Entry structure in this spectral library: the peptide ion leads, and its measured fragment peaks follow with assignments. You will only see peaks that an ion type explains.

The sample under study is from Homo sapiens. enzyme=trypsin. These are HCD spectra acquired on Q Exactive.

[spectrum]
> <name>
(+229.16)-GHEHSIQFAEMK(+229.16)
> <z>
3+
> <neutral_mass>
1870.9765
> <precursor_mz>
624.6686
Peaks
101.072 <62> (imm(Q)), 110.072 <413> (imm(H)), 230.171 <999> (tag ion), 287.193 <88> (b1), 345.681 <432> (b4(2+)),
376.277 <546> (y1), 380.192 <586> (b5-H2O(2+)), 389.197 <542> (b5(2+)), 396.257 <88> (a2), 424.251 <212> (b2),
436.733 <139> (b6-H2O(2+)), 445.739 <99> (b6(2+)), 500.765 <67> (b7-H2O(2+)), 507.318 <340> (y2), 509.769 <244> (b7(2+)),
525.299 <95> (a3), 553.295 <441> (b3), 636.361 <279> (y3), 690.352 <107> (b4), 707.397 <367> (y4),
777.382 <109> (b5), 854.466 <278> (y5), 965.500 <121> (y6-NH3), 982.531 <145> (y6), 1095.614 <120> (y7)
ID confidence: firm

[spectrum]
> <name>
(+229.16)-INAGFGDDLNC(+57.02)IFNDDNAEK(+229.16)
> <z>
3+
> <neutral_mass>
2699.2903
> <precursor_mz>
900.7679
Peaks
102.055 <102> (imm(E)), 120.081 <800> (imm(F)), 133.043 <82> (imm(C(cam))), 230.170 <758> (tag ion), 262.118 <79> (int(GFG)),
320.124 <66> (int(FGD)), 343.160 <77> (int(DLN)), 343.254 <91> (b1), 376.276 <999> (y1), 377.144 <73> (int(FND)),
505.321 <188> (y2), 585.357 <127> (b4), 690.392 <64> (y4), 732.422 <132> (b5), 805.418 <86> (y5),
904.469 <83> (b7), 920.436 <261> (y6), 1019.500 <263> (b8), 1034.484 <87> (y7), 1132.573 <91> (b9),
1181.554 <125> (y8), 1246.623 <94> (b10)
ID confidence: firm

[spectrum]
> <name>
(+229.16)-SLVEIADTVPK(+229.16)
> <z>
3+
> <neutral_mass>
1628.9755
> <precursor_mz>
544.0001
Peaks
102.055 <98> (imm(E)), 199.072 <71> (int(DT-H2O)), 217.082 <34> (int(DT)), 230.171 <339> (tag ion), 237.168 <93> (y2(2+)),
317.203 <70> (b1), 376.277 <541> (y1), 473.330 <999> (y2), 501.360 <26> (a3), 529.356 <166> (b3),
657.395 <41> (y10(2+)), 658.398 <728> (b4), 771.481 <244> (b5), 842.521 <77> (b6), 957.547 <117> (b7),
1040.586 <90> (b8-H2O)
ID confidence: firm

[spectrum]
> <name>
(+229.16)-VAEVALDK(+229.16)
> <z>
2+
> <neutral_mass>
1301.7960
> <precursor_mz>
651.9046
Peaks
102.055 <51> (imm(E)), 230.170 <999> (tag ion), 301.243 <174> (a1), 329.239 <228> (b1), 359.245 <26> (y1-NH3),
376.276 <470> (y1), 400.276 <106> (b2), 491.303 <120> (y2), 501.323 <56> (a3), 529.317 <247> (b3),
600.388 <29> (a4), 604.384 <63> (y3), 628.388 <90> (b4), 675.423 <110> (y4), 699.424 <134> (b5),
927.540 <97> (b7)
ID confidence: firm

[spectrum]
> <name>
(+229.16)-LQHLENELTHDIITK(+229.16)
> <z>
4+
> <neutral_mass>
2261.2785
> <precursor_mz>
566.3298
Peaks
102.056 <36> (imm(E)), 110.072 <999> (imm(H)), 211.120 <21> (int(TH-CO)), 215.139 <40> (int(LT)), 226.084 <21> (int(EN-H2O)),
230.171 <152> (tag ion), 239.115 <47> (int(TH)), 243.135 <21> (int(LE)), 244.093 <48> (int(EN)), 253.094 <129> (int(HD)),
304.690 <206> (b3(2+)), 315.260 <36> (a1), 343.255 <103> (b1), 354.141 <71> (int(THD)), 357.178 <11> (int(LEN)),
361.232 <41> (b4(2+)), 373.137 <27> (int(ENE)), 376.276 <197> (y1), 425.755 <85> (b5(2+)), 443.321 <36> (a2),
467.227 <25> (int(LTHD)), 471.314 <411> (b2), 477.325 <503> (y2), 482.265 <25> (b10(3+)), 482.775 <120> (b6(2+)),
520.607 <174> (b11(3+)), 538.292 <31> (b7-H2O(2+)), 538.786 <30> (b7-NH3(2+)), 547.297 <297> (b7(2+)), 580.378 <68> (a3),
590.410 <328> (y3), 595.321 <20> (b8-NH3(2+)), 603.840 <67> (b8(2+)), 608.373 <279> (b3), 645.359 <89> (b9-H2O(2+)),
654.363 <30> (b9(2+)), 703.493 <131> (y4), 721.454 <44> (b4), 780.405 <44> (b11(2+)), 818.521 <137> (y5),
850.501 <38> (b5), 955.575 <30> (y6), 1093.580 <20> (b7)
ID confidence: firm

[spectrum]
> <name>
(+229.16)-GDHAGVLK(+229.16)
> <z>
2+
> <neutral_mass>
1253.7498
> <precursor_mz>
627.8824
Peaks
110.072 <244> (imm(H)), 209.104 <59> (int(HA)), 225.099 <17> (int(DH-CO)), 230.171 <999> (tag ion), 253.093 <51> (int(DH)),
259.198 <28> (a1), 287.192 <78> (b1), 365.196 <46> (int(HAGV)), 376.276 <453> (y1), 402.219 <884> (b2),
489.362 <253> (y2), 511.284 <160> (a3), 539.278 <366> (b3), 582.325 <100> (a4), 588.430 <72> (y3),
610.317 <224> (b4), 618.877 <37> (precursor-H2O(2+)), 645.451 <369> (y4), 667.335 <260> (b5), 716.488 <266> (y5),
738.410 <202> (a6), 766.406 <280> (b6), 851.489 <38> (a7), 853.546 <228> (y6), 879.495 <127> (b7)
ID confidence: firm